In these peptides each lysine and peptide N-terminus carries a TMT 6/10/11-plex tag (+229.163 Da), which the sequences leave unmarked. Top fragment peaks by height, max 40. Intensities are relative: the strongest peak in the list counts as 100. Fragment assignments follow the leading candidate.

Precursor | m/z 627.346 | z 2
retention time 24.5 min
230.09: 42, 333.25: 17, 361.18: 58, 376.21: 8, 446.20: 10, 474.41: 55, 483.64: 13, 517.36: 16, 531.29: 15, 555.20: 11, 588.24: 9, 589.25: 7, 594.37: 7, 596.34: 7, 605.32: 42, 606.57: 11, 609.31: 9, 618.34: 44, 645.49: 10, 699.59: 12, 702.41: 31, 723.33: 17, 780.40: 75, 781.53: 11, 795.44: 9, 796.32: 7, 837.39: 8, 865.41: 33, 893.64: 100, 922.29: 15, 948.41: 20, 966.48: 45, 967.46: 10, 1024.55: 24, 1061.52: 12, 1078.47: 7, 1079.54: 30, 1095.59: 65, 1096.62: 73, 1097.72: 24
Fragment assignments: y5+ at 609.31, y7+ at 723.33, y8+ at 780.40, y9+ at 893.64, b1+ at 361.18, b2+ at 474.41, b3+ at 531.29, b4+ at 588.24, b5+ at 645.49, b6+ at 702.41, b7+ at 865.41, b8+ at 966.48, b9+ at 1079.54, b8-H2O+ at 948.41, b9-H2O+ at 1061.52, a1+ at 333.25, a2+ at 446.20, a7+ at 837.39, prec-H2O++ at 618.34, y8+ M+1 at 781.53, b8+ M+1 at 967.46
Top candidate: MLGGGGYTIR, near certain, 99%
PTMs: only the fixed ones; Formula: C52[13C]4H93N14[15N]O15S; Matched intensity: 61%; Bonds covered: 9 of 9; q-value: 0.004; Order not fixed by the main ion series: none

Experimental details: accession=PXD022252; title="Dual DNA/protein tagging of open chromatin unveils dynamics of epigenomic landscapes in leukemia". The sample was obtained from Homo sapiens. Proteins were digested with trypsin. Acquisition details: instrument LTQ Orbitrap, fragmentation CID. Fragments were measured at unit resolution, so match them within 0.5 m/z.